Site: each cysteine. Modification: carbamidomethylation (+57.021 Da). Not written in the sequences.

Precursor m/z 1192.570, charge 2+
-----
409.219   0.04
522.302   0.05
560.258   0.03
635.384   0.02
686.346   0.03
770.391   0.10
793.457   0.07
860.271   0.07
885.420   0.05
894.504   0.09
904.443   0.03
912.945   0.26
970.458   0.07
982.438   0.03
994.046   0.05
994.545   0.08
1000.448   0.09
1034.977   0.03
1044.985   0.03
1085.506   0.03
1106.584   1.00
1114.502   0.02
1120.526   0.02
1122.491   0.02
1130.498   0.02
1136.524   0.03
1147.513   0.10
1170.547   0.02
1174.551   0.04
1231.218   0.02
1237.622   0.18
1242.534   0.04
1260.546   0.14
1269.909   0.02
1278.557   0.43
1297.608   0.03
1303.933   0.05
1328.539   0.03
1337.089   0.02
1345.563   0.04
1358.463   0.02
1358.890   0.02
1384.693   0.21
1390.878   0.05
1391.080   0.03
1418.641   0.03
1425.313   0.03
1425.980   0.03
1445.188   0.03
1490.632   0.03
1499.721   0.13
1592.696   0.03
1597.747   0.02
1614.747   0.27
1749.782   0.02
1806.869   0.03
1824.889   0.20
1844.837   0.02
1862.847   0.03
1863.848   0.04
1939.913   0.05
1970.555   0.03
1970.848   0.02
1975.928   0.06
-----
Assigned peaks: {"409.22": "y3", "522.30": "y4", "560.26": "b5", "635.38": "y5", "770.39": "b7", "793.46": "y7", "885.42": "b8", "894.50": "y8", "912.95": "y16²⁺", "970.46": "y17²⁺", "982.44": "b9-H2O", "1000.45": "b9", "1034.98": "y18²⁺", "1085.51": "y19²⁺", "1106.58": "y10", "1130.50": "b10-NH3", "1147.51": "b10", "1237.62": "y11", "1260.55": "b11-H2O", "1278.56": "b11", "1384.69": "y12", "1490.63": "b13", "1499.72": "y13", "1614.75": "y14", "1806.87": "y16-H2O", "1824.89": "y16", "1844.84": "b17-H2O", "1862.85": "b17", "1863.85": "b17 13C", "1939.91": "y17", "1975.93": "b18"}
Hits:
1) ITTEDPLN[+0.9840]DFMPDTGTIIAYR (secure)
PTMs: deamidation on N8 | Chemical formula: C105H162N24O37S | Calculated mass: 2383.1253 Da | Explained intensity: 79% | Cleavages seen: 14 of 20 | Species: Staphylococcus aureus | Neutral mass: 2383.125 Da

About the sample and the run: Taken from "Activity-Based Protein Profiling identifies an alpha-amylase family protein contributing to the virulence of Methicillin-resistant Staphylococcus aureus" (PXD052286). organism=Staphylococcus aureus. Activity-based protein profiling was used to find active retaining glycosidases in methicillin-resistant Staphylococcus aureus as possible drug targets. Live USA300 JE2 cells were labelled with a cocktail of three biotinylated glycosidase probes or with DMSO vehicle, in three biological replicates, and the probe-bound proteins were enriched on streptavidin and identified by LC-MS/MS. Candidate enzymes were then tested by CRISPRi silencing for growth, biofilm formation and virulence. Sample details: strain: USA300 JE2; material: cells; medium: tryptic soy agar with 100 mM MgCl2; time: 24 h growth; extract: streptavidin enrichment of probe-labelled proteins. Proteins were proteolysed with trypsin. These are CID spectra acquired on LTQ Orbitrap.